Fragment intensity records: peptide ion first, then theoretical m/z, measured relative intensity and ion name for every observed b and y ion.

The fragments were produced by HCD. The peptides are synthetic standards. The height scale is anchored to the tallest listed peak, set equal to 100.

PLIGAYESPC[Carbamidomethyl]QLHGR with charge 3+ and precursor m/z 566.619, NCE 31
211.144/100 <b2>
867.425/94 <y7>
744.357/73 <y13 2+>
954.457/66 <y8>
687.815/57 <y12 2+>
434.216/43 <y7 2+>
369.199/38 <y3>
175.119/32 <y1>
232.140/31 <y2>
477.732/30 <y8 2+>
610.342/26 <y5>
770.373/26 <y6>
482.283/23 <y4>
623.785/23 <y10 2+>
615.350/19 <b6>
1374.622/18 <y12>
452.287/16 <b5>

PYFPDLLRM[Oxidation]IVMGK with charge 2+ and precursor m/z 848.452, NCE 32
261.123/100 <b2>
1288.712/45 <y11>
335.175/32 <y3>
408.192/26 <b3>
204.134/25 <y2>
718.394/25 <y12 2+>
644.859/18 <y11 2+>
147.113/14 <y1>
681.368/12 <b11 2+>
1361.729/12 <b11>
575.292/8 <b9 2+>
1002.541/8 <b8>
1435.780/8 <y12>
434.243/6 <y4>
1149.576/6 <b9>

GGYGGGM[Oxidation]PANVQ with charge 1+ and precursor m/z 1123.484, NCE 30
528.278/100 <y5>
764.303/18 <b9>
596.213/15 <b7>
977.415/12 <b11>
147.076/8 <y1>
878.346/6 <b10>
360.188/5 <y3>
246.145/4 <y2>
392.156/4 <b5>

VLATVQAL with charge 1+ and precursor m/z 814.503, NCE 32
213.160/100 <b2>
385.245/100 <b4>
683.409/64 <b7>
331.198/60 <y3>
284.197/49 <b3>
484.313/29 <b5>
132.102/27 <y1>
612.372/20 <b6>

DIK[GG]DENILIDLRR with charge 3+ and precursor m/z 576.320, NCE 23
749.920/100 <y11 2+>
628.852/73 <y10 2+>
471.256/16 <b3>
229.118/14 <b2>
571.338/13 <y9 2+>
222.656/4 <y3 2+>
506.817/3 <y8 2+>
586.283/2 <b4>
175.119/1 <y1>
444.304/1 <y3>
942.453/1 <b7>

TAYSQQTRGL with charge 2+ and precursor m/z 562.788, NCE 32
789.421/100 <y7>
952.485/81 <y8>
173.092/38 <b2>
702.389/31 <y6>
574.331/28 <y5>
446.272/19 <y4>
476.746/10 <y8 2+>
336.155/8 <b3>
345.224/6 <y3>
1023.522/6 <y9>
189.123/4 <y2>

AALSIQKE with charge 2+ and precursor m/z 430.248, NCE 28
604.330/100 <y5>
717.414/65 <y6>
148.060/55 <y1>
143.081/48 <b2>
276.155/44 <y2>
517.298/36 <y4>
359.211/31 <y6 2+>
404.214/28 <y3>
256.166/13 <b3>
788.451/13 <y7>
343.198/9 <b4>

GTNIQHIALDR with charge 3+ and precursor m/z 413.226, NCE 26
540.301/100 <y9 2+>
474.267/87 <y4>
418.225/57 <b8 2+>
587.351/54 <y5>
724.410/54 <y6>
362.709/44 <y6 2+>
483.280/32 <y8 2+>
159.076/31 <b2>
852.469/29 <y7>
403.230/28 <y3>
532.280/25 <b10 2+>
175.119/22 <y1>
426.738/19 <y7 2+>
290.146/9 <y2>
273.119/8 <b3>
835.442/6 <b8>
294.179/3 <y5 2+>
386.203/3 <b4>
651.321/2 <b6>